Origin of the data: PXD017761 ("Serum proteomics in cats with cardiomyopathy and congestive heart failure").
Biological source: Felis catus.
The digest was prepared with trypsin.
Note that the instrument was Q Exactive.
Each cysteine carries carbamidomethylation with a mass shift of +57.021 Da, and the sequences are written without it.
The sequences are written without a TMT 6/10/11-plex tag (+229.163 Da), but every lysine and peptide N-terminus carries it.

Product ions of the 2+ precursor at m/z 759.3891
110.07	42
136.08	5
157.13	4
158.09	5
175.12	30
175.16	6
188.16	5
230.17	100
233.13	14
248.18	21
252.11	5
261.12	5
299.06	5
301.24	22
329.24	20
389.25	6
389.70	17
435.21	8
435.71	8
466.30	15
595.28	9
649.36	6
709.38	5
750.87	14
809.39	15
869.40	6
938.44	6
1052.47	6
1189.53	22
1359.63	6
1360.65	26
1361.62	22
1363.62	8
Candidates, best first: {"VHNECPYITR": "almost certain, 99%"}
Molecular formula: C63[13C]4H105N18[15N]O19S; Calculated monoisotopic mass: 1516.7659 Da; Error: -1.5 ppm; Explained intensity: 76%; Bond coverage: 7 of 9; From protein: Peptidase M14 domain-containing protein (ERLIN1, A0ABI7YKW1); Protein positions: 38-47; Organism: Felis catus; Residues whose order the peaks leave open: P6-Y7, I8-T9
Assignments: 110.07 [imm(H)], 136.08 [imm(Y)], 158.09 [y1-NH3], 175.12 [y1], 230.17 [cleaved tag], 233.13 [internal-PY-CO], 252.11 [internal-HN], 261.12 [internal-PY], 301.24 [a1], 329.24 [b1], 389.25 [y3], 435.21 [b5++], 435.71 [b5++ iso1], 466.30 [b2], 595.28 [y9++], 649.36 [y5], 709.38 [b4], 750.87 [precursor-NH3++], 809.39 [y6], 869.40 [b5], 938.44 [y7], 1052.47 [y8], 1189.53 [y9]